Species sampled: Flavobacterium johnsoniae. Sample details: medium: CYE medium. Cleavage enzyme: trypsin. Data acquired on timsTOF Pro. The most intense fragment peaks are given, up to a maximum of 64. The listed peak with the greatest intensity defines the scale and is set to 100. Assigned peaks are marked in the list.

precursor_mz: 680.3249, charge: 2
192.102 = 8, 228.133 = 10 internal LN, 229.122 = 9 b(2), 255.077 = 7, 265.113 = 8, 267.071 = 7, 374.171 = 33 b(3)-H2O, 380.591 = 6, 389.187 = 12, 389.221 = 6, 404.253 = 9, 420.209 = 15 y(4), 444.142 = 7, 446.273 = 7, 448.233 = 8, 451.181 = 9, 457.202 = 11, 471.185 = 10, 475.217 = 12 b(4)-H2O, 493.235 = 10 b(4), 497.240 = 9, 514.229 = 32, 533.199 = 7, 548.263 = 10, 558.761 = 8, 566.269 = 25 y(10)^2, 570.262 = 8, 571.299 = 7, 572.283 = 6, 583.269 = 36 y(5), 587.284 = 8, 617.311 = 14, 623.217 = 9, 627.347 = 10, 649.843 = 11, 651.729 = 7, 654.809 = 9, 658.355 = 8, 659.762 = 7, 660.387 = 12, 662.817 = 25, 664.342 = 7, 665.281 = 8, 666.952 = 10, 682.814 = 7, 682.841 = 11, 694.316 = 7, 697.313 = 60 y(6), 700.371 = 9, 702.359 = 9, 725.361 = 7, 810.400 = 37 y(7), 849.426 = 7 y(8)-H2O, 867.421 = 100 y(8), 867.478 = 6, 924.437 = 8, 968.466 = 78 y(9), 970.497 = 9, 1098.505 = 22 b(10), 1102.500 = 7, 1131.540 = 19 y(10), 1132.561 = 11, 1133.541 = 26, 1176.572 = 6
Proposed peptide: EVYTGLNYGTDK - almost certain, 99%
Chemical formula: C60H90N14O22
Calculated mass: 1358.6354 Da
Error: -0.1 ppm
Intensity explained: 50%
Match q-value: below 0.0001